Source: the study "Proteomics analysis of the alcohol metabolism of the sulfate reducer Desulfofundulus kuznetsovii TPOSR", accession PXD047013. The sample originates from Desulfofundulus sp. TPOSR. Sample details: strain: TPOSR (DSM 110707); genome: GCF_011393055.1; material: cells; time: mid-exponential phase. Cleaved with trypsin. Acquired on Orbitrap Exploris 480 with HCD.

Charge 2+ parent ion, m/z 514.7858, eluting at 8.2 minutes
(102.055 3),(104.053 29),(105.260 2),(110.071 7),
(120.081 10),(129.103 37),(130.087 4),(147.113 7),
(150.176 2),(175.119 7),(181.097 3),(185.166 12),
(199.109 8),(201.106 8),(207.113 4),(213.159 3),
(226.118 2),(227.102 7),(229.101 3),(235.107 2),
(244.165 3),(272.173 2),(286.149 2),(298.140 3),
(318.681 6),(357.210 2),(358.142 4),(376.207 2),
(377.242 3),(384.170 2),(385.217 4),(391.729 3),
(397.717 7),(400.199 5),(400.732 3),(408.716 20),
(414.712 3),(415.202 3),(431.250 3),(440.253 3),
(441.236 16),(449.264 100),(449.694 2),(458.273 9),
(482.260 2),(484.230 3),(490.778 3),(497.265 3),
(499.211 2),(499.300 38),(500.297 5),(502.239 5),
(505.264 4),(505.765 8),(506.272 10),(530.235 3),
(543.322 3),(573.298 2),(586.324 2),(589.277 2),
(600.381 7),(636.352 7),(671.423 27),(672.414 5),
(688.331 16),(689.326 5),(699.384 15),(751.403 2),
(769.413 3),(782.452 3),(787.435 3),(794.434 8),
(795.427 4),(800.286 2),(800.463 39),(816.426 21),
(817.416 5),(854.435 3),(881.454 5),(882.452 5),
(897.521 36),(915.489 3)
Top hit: MPEATRPVK
Probability correct: 0.99
Competing matches: n/a
Molecular formula: C44H77N13O13S
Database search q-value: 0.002
Protein: Succinate dehydrogenase / fumarate reductase flavoprotein subunit (SAMN02745219_03089, A0A1M6L904)
Position in protein: 45-53
Neutral mass: 1027.557 Da
Specificity: one end was not made by the enzyme
Annotation:
  147.113 y1
  600.381 y5
  671.423 y6
  800.463 y7
  400.732 y7^2
  897.521 y8
  449.264 y8^2
  229.101 b2
  358.142 b3
  530.235 b5
  882.452 b8
  129.103 y1-H2O
  130.087 y1-NH3
  782.452 y7-H2O
  391.729 y7-H2O^2
  440.253 y8-H2O^2
  201.106 a2
  506.272 parent-NH3^2
  199.109 internal-PE-CO
  227.102 internal-PE
  298.140 internal-PEA
  102.055 E immonium
  104.053 M immonium